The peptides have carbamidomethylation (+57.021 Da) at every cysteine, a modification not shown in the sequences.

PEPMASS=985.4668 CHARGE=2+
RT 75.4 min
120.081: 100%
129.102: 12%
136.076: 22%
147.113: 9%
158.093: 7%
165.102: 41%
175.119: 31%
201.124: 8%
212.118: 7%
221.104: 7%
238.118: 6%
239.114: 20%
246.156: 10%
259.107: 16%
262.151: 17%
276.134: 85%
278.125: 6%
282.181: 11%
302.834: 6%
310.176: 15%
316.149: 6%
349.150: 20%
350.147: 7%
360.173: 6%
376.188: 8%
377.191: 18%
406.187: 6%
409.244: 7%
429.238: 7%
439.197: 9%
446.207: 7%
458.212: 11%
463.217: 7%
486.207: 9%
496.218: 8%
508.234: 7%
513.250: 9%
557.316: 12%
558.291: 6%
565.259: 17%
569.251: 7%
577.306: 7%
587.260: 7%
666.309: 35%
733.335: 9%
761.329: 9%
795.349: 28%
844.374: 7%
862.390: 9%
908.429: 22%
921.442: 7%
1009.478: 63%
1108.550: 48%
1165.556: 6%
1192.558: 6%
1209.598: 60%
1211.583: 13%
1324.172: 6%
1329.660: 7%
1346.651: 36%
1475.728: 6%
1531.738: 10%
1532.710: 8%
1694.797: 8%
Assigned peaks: 175.119 = y1; 246.156 = y2; 508.234 = y4; 565.259 = y5; 666.309 = y6; 795.349 = y7; 908.429 = y8; 1009.478 = y9; 1108.550 = y10; 1209.598 = y11; 1346.651 = y12; 1531.738 = y14; 1694.797 = y15; 276.134 = b2; 439.197 = b3; 496.218 = b4; 761.329 = b6; 862.390 = b7; 158.093 = y1-NH3; 360.173 = y3-NH3; 446.207 = y8-NH3(2+); 1192.558 = y11-NH3; 259.107 = b2-NH3; 844.374 = b7-H2O; 201.124 = int TV; 221.104 = int HT-H2O; 239.114 = int HT; 349.150 = int QYG; 486.207 = int YGQH; 120.081 = immonium F; 136.076 = immonium Y
Candidate: FQYGQHTVTLETGMMAR (0.99)
Theoretical neutral mass: 1968.9186 Da | Precursor error: +0.2 ppm | Explained intensity: 70% | Bond coverage: 14 of 16 | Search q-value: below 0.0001 | Stretches of unproven order: F1-Q2

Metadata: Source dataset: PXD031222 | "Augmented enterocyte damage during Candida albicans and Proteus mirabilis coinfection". Species in the dataset: Candida albicans and Proteus mirabilis HI4320. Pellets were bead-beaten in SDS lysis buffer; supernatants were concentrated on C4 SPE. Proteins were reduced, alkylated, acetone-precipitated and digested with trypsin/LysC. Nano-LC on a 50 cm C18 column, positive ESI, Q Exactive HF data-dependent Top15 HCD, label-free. Recorded for this sample: strain: HI4320; medium: KBM cell culture medium; treatment: none (unconditioned medium); time: 5 h. The digestion used trypsin. Instrument = Q Exactive HF.